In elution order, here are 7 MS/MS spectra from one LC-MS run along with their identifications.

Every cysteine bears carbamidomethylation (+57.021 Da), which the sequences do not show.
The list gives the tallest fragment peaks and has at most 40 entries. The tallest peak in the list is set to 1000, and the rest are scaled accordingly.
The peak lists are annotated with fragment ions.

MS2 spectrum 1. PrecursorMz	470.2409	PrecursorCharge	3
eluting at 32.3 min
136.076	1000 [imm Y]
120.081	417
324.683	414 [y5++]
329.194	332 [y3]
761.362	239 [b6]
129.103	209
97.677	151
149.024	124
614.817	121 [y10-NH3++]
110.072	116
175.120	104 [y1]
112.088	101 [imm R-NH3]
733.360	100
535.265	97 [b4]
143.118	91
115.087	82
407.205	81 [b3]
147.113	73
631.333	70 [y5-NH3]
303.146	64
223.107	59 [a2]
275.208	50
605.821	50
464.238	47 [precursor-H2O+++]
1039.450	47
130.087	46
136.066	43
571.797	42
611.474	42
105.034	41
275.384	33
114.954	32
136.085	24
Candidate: YSRQPEYRPGR
Posterior probability: 99%
Also possible: none
Theoretical neutral mass: 1407.7007 Da; Precursor mass error: +0.1 ppm; Explained intensity: 59%

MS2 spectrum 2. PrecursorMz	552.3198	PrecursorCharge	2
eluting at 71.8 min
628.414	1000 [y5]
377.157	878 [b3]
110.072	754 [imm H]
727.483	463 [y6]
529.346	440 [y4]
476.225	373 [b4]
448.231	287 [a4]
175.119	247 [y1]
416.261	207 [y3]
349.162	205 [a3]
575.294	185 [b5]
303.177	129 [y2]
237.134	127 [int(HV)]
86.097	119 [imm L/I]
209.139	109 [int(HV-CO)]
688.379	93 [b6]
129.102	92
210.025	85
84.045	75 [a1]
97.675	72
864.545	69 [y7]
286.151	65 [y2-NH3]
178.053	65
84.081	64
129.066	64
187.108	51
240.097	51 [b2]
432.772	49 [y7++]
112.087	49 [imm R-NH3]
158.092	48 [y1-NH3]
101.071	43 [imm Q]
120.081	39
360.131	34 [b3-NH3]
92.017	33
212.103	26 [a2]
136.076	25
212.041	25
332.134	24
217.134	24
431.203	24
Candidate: (-17.03)-QQHVVLLQR
Posterior probability: 99%
Also possible: none
Theoretical neutral mass: 1102.6247 Da; Precursor mass error: +0.3 ppm; Explained intensity: 90%

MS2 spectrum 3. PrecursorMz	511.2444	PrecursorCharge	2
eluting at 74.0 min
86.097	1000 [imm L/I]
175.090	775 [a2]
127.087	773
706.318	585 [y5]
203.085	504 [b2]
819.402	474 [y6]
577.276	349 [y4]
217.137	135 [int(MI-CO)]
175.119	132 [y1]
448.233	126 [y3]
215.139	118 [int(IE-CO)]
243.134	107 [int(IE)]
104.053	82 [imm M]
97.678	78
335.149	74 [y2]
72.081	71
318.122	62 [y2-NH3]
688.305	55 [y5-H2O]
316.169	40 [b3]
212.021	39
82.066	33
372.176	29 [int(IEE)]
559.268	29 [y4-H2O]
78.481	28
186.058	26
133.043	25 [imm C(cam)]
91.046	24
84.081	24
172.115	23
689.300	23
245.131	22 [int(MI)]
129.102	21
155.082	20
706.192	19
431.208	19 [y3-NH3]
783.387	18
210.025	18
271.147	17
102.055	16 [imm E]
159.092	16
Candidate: AMIEELCR
Posterior probability: 99%
Also possible: none
Theoretical neutral mass: 1020.4732 Da; Precursor mass error: +1.0 ppm; Explained intensity: 79%

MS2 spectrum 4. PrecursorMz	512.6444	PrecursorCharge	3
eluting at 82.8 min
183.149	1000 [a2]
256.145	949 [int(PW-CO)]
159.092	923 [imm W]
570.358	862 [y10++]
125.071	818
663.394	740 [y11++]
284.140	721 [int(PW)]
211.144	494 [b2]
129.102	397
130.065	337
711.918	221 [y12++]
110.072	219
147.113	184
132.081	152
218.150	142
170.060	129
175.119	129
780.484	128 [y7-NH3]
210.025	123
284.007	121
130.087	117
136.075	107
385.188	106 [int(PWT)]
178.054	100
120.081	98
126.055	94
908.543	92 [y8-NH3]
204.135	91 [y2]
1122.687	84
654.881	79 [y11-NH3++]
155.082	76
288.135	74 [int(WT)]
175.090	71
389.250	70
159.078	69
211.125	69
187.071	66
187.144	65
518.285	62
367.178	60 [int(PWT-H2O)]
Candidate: LPWTLQARPLRKG
Posterior probability: 90%
Also possible: none
Theoretical neutral mass: 1534.9096 Da; Precursor mass error: +1.1 ppm; Explained intensity: 63%

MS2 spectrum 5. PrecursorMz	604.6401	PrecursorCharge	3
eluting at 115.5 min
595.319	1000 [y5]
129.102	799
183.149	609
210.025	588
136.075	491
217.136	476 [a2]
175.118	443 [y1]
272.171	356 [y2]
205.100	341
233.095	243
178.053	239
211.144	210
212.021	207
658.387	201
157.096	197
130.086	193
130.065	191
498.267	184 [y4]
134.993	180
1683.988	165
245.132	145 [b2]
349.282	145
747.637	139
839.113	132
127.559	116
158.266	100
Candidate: MLPISLSSCEVPPEPR
Posterior probability: 90%
Also possible: none
Theoretical neutral mass: 1810.8957 Da; Precursor mass error: +1.5 ppm; Explained intensity: 32%

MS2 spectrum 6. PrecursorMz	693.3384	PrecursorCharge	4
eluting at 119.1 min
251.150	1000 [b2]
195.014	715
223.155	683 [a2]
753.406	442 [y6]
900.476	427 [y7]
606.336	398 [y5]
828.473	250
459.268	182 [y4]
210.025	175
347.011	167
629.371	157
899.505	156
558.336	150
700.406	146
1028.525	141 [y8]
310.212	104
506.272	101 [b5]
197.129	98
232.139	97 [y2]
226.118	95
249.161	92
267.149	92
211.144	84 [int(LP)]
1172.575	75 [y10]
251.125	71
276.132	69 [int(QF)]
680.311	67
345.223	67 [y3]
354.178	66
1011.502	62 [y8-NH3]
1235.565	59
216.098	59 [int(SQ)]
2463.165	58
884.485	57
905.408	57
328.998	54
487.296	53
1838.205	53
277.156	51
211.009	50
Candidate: HLPGTVGMAHSGPNQNGSQFFFNLGR
Posterior probability: 90%
Also possible: none
Theoretical neutral mass: 2769.3194 Da; Precursor mass error: +1.8 ppm; Explained intensity: 56%

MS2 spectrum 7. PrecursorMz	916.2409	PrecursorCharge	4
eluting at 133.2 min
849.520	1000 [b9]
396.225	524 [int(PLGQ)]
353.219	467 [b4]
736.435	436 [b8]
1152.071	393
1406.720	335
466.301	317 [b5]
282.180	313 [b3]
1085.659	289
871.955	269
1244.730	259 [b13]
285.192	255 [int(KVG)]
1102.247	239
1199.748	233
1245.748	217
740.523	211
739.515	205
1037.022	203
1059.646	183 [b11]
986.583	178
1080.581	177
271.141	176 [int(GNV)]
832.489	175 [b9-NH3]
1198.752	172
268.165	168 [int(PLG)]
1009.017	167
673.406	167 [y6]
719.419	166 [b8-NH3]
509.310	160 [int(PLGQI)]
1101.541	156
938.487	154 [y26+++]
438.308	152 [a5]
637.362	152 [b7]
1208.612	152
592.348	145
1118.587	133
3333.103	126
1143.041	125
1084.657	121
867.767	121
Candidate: APLAIGNVLPLGQITEGCIVCNVEAKVGDRGTIAR
Posterior probability: 90%
Also possible: none
Theoretical neutral mass: 3660.9444 Da; Precursor mass error: -2.7 ppm; Explained intensity: 54%

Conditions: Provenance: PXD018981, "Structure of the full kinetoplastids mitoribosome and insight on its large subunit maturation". The study covers Leishmania tarentolae and Trypanosoma cruzi cruzi. Cryo-EM study of mitoribosomes purified from the kinetoplastid parasites Leishmania tarentolae and Trypanosoma cruzi. Proteomics of the purified mitoribosome samples identifies their protein composition. The two species are analysed separately, without a treatment comparison. Digestion protease: trypsin. Instrument: Q Exactive (fragmentation by HCD).